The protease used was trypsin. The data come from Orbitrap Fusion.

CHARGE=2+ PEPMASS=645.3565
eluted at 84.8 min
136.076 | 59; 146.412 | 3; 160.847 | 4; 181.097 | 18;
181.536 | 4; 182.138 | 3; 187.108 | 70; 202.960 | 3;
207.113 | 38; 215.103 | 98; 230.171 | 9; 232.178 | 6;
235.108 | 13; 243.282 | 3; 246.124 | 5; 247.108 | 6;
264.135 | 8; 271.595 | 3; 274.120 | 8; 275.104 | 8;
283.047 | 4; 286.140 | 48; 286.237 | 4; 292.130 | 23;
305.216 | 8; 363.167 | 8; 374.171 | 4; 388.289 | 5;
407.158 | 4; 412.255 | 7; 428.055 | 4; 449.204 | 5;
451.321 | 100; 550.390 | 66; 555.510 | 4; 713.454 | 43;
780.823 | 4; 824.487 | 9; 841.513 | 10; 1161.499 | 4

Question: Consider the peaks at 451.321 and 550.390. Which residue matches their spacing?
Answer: That is a gap of 99.069, so it matches valine (V) (residue mass 99.068).

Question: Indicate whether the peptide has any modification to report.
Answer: Yes. Modification(s): a TMTpro tag on K8.

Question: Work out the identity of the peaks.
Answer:
ion	m/z
y1+	451.321
b2+	215.103
a2+	187.108
y2+	550.390
imm(Y)	136.076
b3+	286.140
y3+	713.454
AY-CO internal	207.113
YQ internal	292.130
AY internal	235.108
y4+	841.513
y4-NH3+	824.487
YQ-CO internal	264.135
cleaved tag	305.216
AYQ internal	363.167
b4+	449.204

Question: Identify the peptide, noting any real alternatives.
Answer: DVAYQYVK[+304.2071] (prob. 0.99)

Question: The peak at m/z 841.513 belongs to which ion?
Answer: The annotation at m/z 841.513 is y4+, which stands for the last 4 residues (QYVK), charge 1+.